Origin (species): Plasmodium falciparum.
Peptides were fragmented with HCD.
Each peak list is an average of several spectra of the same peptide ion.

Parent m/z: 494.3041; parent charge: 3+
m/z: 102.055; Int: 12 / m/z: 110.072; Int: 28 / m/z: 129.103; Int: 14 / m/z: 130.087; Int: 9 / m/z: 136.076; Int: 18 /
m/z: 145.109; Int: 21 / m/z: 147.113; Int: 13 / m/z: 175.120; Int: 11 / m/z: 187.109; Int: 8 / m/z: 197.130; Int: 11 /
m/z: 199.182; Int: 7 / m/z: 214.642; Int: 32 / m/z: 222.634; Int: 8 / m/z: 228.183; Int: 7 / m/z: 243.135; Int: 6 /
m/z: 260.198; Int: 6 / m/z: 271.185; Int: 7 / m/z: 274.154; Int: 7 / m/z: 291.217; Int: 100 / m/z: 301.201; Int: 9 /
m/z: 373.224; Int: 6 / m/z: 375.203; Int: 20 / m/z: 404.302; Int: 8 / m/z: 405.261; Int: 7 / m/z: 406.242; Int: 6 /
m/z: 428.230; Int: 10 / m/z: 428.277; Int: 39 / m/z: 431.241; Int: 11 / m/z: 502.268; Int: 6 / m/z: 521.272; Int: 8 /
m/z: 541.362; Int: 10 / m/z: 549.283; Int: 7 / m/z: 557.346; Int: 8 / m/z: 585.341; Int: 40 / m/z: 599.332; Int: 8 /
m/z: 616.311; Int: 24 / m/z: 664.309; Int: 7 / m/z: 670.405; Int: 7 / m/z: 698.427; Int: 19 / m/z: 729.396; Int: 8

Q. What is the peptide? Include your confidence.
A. (+144.10)-ETPIIIEIHK(+144.10) (99%)

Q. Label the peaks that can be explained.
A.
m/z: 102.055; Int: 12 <imm E> / m/z: 110.072; Int: 28 <imm H> / m/z: 129.103; Int: 14 <?> / m/z: 130.087; Int: 9 <?> / m/z: 136.076; Int: 18 <?> /
m/z: 145.109; Int: 21 <whole tag> / m/z: 147.113; Int: 13 <?> / m/z: 175.120; Int: 11 <?> / m/z: 187.109; Int: 8 <?> / m/z: 197.130; Int: 11 <?> /
m/z: 199.182; Int: 7 <?> / m/z: 214.642; Int: 32 <y2++> / m/z: 222.634; Int: 8 <?> / m/z: 228.183; Int: 7 <?> / m/z: 243.135; Int: 6 <int(IE)> /
m/z: 260.198; Int: 6 <?> / m/z: 271.185; Int: 7 <y3++> / m/z: 274.154; Int: 7 <b1> / m/z: 291.217; Int: 100 <y1> / m/z: 301.201; Int: 9 <?> /
m/z: 373.224; Int: 6 <?> / m/z: 375.203; Int: 20 <b2> / m/z: 404.302; Int: 8 <?> / m/z: 405.261; Int: 7 <?> / m/z: 406.242; Int: 6 <?> /
m/z: 428.230; Int: 10 <?> / m/z: 428.277; Int: 39 <y2> / m/z: 431.241; Int: 11 <?> / m/z: 502.268; Int: 6 <?> / m/z: 521.272; Int: 8 <?> /
m/z: 541.362; Int: 10 <y3> / m/z: 549.283; Int: 7 <?> / m/z: 557.346; Int: 8 <a4> / m/z: 585.341; Int: 40 <b4> / m/z: 599.332; Int: 8 <?> /
m/z: 616.311; Int: 24 <?> / m/z: 664.309; Int: 7 <?> / m/z: 670.405; Int: 7 <y4> / m/z: 698.427; Int: 19 <b5> / m/z: 729.396; Int: 8 <?>

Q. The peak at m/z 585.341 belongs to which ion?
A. The peak at m/z 585.341 belongs to b4, i.e. the first 4 residues (ETPI), charge 1+.

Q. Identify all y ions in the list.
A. y1, y2, y3 and y4.